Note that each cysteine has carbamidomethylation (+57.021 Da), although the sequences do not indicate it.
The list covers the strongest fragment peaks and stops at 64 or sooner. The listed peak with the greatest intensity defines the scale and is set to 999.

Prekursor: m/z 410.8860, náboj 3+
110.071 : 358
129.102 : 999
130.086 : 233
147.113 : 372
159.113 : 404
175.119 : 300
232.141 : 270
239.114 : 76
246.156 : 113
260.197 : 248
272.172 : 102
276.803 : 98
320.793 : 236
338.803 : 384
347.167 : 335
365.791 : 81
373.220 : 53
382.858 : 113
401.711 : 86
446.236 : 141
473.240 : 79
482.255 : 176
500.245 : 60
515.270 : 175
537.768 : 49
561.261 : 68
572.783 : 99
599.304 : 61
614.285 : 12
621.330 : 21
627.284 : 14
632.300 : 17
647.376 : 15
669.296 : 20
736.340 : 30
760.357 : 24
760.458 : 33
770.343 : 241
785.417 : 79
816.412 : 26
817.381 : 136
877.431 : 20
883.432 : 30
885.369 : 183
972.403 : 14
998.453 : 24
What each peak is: 175.119 y1 +R, 232.141 y2 +G, 347.167 y3 +D, 446.236 y4 +V, 561.261 y5 +D, 632.300 y6 +A, 760.357 y8 +GA, 817.381 y9 +G, 473.240 y10++ +K, 785.417 b9, 614.285 y6-H2O, 159.113 a2
Suggested sequence: SVVKGGAADVDGR [confident]
Elemental formula: C50H87N17O19
Calculated mass: 1229.6364 Da
Intensity explained: 28%
Cleavages seen: 9 of 12
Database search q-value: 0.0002
From protein: Afadin (AFDN, P55196)
Protein positions: 1039-1051
Species: Homo sapiens
Observed mass: 1229.636 Da

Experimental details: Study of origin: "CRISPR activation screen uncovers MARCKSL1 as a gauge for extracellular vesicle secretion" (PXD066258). Sample from Homo sapiens. The study asks how cells balance plasma membrane budding and late endosome fusion in extracellular vesicle release, following up a CRISPRa screen that identified MARCKSL1 as a regulator of CD63 surface display. These runs are gel bands from TurboID proximity biotinylation pull-downs used to find MARCKSL1 interaction partners in human cells. The peptides result from digestion with trypsin. Method used for fragmentation: HCD.